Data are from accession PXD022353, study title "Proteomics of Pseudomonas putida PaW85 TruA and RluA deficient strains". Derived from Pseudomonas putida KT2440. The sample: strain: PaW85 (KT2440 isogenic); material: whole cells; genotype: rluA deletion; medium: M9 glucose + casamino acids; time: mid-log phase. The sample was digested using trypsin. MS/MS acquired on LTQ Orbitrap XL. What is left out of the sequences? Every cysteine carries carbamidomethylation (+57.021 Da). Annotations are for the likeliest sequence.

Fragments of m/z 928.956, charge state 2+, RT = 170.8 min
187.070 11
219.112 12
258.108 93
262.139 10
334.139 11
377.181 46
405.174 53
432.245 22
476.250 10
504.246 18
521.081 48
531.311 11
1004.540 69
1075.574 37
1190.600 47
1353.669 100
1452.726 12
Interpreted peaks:
262.139: y(2)+ +DK
432.245: y(4)+ +AV
531.311: y(5)+ +V
1004.540: y(9)+
1075.574: y(10)+ +A
1190.600: y(11)+ +D
1353.669: y(12)+ +Y
1452.726: y(13)+ +V
187.070: b(2)+ +AD
258.108: b(3)+ +A
405.174: b(4)+ +F
504.246: b(5)+ +V
377.181: a(4)+
476.250: a(5)+
219.112: AF internal
334.139: DAF internal
Possible peptides:
  ADAFVYDAPYNVVAVDK (very strong, 99%)
PTMs: none | Chemical formula: C86H125N19O27 | Calculated mass: 1855.8992 Da | Intensity explained: 92% | Backbone bonds with an ion: 10 of 16 | Species: Pseudomonas putida | Precursor neutral mass: 1855.897 Da | Order taken from the database: A1-D2, P9-V12, A14-V15, D16-K17